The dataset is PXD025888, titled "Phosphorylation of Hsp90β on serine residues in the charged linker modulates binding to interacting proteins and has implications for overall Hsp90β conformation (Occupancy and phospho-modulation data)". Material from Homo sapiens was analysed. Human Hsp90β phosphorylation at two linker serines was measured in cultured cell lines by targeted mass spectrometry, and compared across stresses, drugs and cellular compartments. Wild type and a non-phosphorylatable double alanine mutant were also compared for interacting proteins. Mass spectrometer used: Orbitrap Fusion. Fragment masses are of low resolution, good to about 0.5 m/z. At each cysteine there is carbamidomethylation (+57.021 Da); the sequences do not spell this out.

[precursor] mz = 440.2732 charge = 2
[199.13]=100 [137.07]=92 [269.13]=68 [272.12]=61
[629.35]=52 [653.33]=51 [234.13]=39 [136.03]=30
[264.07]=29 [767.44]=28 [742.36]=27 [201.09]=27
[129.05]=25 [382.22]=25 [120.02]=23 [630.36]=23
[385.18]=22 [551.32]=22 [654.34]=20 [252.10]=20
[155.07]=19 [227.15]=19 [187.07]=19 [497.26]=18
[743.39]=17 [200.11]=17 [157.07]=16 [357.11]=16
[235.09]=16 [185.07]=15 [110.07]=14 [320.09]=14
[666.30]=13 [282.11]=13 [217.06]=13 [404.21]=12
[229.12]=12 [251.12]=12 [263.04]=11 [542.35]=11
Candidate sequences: {"IIGVDINK(+8)": "99%"}
Modified residues: a heavy SILAC label on K8
Calculated monoisotopic mass: 878.5317 Da
Cleavages seen: 5 of 7
Protein's organism: Homo sapiens
Order not shown by the fragments: G3-V4
Peak annotations:
155.07	y1
269.13	y2
382.22	y3
497.26	y4
653.33	y6
227.15	b2
137.07	y1-H2O
251.12	y2-H2O
252.10	y2-NH3
199.13	a2
654.34	y6 iso1